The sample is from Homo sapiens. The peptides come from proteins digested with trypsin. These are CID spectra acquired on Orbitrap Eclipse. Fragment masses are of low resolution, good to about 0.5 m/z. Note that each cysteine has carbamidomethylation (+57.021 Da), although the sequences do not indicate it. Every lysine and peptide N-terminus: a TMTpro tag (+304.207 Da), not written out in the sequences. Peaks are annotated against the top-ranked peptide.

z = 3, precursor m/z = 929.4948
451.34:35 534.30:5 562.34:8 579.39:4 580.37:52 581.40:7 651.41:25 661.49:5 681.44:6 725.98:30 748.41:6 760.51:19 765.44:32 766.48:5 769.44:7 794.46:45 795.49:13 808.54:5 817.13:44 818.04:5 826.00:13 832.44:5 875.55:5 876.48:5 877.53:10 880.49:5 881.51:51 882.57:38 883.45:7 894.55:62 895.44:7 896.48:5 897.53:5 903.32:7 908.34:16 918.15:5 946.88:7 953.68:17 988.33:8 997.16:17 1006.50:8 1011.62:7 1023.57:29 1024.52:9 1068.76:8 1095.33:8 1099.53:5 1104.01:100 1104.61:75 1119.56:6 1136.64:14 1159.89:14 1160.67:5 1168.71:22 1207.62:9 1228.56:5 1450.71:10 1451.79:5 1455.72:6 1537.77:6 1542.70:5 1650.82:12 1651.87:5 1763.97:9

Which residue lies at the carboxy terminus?
That is lysine (K).

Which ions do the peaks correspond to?
451.34: y1
580.37: y2
651.41: y3
765.44: y4
894.55: y5
1023.57: y6
1136.64: y7
953.68: y14^2
997.16: y15^2
534.30: b2
681.44: b3
794.46: b4
881.51: b5
1207.62: b8
661.49: b9^2
1450.71: b10
725.98: b10^2
1537.77: b11
769.44: b11^2
1650.82: b12
826.00: b12^2
1763.97: b13
1011.62: b15^2
1068.76: b16^2
1104.01: b17^2
1168.71: b18^2
562.34: y2-H2O
748.41: y4-NH3
876.48: y5-H2O
877.53: y5-NH3
1006.50: y6-NH3
1119.56: y7-NH3
760.51: b11-H2O^2
817.13: b12-H2O^2
988.33: y15-H2O^2 or y15-NH3^2
581.40: y2 M+1
795.49: b4 M+1
895.44: y5 M+1
1024.52: y6 M+1
1451.79: b10 M+1
1651.87: b12 M+1

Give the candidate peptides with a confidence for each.
1) TQFLSPTQNESLLEENAEK (99%)

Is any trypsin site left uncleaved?
There are none.

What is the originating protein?
AP-3 complex subunit beta-2 (AP3B2, Q13367), residues 249 to 267.

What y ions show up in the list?
y1, y2, y3, y4, y5, y6, y7, y14 and y15.

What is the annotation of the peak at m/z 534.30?
m/z 534.30 = b2; the first 2 residues (TQ), charge 1+.